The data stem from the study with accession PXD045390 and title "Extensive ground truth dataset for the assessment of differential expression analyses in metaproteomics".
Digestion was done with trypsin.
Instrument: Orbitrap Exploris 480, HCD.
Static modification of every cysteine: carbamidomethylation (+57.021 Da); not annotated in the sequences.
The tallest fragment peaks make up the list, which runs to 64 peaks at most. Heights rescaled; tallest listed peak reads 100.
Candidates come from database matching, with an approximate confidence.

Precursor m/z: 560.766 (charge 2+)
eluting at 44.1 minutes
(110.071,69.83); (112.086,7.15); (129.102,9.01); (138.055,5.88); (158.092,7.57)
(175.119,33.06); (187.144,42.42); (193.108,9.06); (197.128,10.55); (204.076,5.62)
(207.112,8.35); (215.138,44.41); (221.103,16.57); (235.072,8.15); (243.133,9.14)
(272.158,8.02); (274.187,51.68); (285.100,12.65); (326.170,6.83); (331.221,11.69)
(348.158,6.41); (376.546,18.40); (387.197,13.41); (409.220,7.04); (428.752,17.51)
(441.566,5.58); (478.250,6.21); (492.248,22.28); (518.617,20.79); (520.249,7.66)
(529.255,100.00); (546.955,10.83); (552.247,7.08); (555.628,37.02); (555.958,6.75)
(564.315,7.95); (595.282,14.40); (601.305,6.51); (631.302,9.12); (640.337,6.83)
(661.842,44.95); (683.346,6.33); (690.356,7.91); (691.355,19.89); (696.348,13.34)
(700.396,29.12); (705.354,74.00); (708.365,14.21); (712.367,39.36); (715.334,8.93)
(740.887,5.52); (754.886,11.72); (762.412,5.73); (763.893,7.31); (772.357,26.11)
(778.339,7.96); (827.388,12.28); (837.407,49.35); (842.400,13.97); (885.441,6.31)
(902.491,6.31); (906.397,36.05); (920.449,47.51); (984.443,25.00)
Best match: TLGAM[Oxidation]TPEER (prob. 99%)
Elemental formula: C45H77N13O18S
Theoretical neutral mass: 1119.5230 Da
Matched intensity: 18%
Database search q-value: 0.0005
Order not shown by the fragments: T1-L2, T6-E9
Assignments: b2 (215.138), a2 (187.144), y8 (906.397), y1 (175.119), y8-CH4SO (842.400), b2-H2O (197.128), y5 (631.302), b3 (272.158), y6 (778.339), y1-NH3 (158.092), imm(R-NH3) (112.086)
Apparently also in the isolation window: HM[Oxidation]EIGESFR (2+, m/z 561.26): b2 (285.100), y3 (409.220), y5 (595.282), y6 (708.365), y7 (837.407), y8 (984.443)